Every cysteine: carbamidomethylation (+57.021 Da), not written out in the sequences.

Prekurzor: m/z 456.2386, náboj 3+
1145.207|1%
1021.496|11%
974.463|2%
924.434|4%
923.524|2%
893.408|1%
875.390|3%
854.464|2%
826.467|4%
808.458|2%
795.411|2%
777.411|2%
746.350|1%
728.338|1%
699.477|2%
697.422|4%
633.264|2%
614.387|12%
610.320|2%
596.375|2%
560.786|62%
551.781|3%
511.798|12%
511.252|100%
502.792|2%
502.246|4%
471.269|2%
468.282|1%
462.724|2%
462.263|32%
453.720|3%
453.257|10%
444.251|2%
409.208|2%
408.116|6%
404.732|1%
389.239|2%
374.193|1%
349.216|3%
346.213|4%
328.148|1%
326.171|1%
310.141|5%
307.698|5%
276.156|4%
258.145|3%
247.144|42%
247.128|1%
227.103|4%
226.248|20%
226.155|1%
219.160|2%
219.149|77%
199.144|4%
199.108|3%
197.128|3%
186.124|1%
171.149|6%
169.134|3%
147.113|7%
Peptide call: FVVPET[Phospho]PKIEK (confidence 0.99)
PTMs: phosphorylation on T6
Molecular formula: C61H100N13O20P
Calculated monoisotopic mass: 1365.6945 Da
Error: -0.4 ppm
Backbone bonds with an ion: 8 of 10
Observed mass: 1365.694 Da
Labelled peaks:
y1: 147.113
int(VP-CO): 169.134
int(VV-CO): 171.149
int(VP): 197.128
int(PE-CO): 199.108
int(VV): 199.144
a2: 219.149
int(PK): 226.155
int(PE): 227.103
b2: 247.144
y2-H2O: 258.145
y2: 276.156
y5++: 307.698
int(VPE): 326.171
b3: 346.213
y6-H3PO4++: 349.216
y9+++: 374.193
y3: 389.239
int(PET[Phospho]): 408.116
y7-H2O++: 453.720
y8-H3PO4++: 462.263
y7++: 462.724
int(PKIE): 468.282
y8-H2O++: 502.246
y8++: 511.252
y9-H3PO4++: 511.798
y9-H2O++: 551.781
y9++: 560.786
y5-H2O: 596.375
y10++: 610.320
y5: 614.387
int(PET[Phospho]PK): 633.264
y6-H3PO4: 697.422
int(PET[Phospho]PKI): 746.350
y7-H3PO4: 826.467
y8-H3PO4: 923.524
y8: 1021.496

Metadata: Organism of origin: Arabidopsis thaliana. Protease used: trypsin. Data were collected with HCD fragmentation on Q Exactive.